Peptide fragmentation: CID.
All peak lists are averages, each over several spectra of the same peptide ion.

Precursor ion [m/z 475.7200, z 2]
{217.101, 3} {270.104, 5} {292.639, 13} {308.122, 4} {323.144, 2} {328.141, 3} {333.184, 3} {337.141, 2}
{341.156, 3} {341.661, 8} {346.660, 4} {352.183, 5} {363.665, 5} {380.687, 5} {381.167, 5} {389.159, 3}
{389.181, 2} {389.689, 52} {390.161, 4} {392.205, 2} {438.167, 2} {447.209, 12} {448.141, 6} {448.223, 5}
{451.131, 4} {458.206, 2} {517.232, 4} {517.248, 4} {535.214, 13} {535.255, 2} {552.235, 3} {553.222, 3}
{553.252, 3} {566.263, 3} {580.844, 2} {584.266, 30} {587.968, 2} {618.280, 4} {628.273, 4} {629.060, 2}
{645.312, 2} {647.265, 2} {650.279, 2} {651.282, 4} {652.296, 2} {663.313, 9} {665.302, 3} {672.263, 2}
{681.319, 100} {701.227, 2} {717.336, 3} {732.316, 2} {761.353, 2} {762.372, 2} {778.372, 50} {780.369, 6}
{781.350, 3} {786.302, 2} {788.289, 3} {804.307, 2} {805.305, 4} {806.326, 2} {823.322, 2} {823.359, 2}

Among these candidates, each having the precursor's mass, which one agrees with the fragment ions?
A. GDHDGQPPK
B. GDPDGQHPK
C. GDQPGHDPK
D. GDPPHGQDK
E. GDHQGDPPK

D

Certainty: 99%
What each peak is:
b3	270.104
y5^2	292.639
int(HGQ)	323.144
y6^2	341.156
y7-H2O^2	380.687
y7-NH3^2	381.167
int(PPHG)	389.181
y7^2	389.689
int(HGQD)	438.167
y4	447.209
int(PPHGQ)	517.248
int(PHGQD)	535.214
y5-H2O	566.263
y5	584.266
y6-H2O	663.313
b7-NH3	672.263
y6	681.319
y7-NH3	761.353
y7	778.372
b8-H2O	786.302
b8	804.307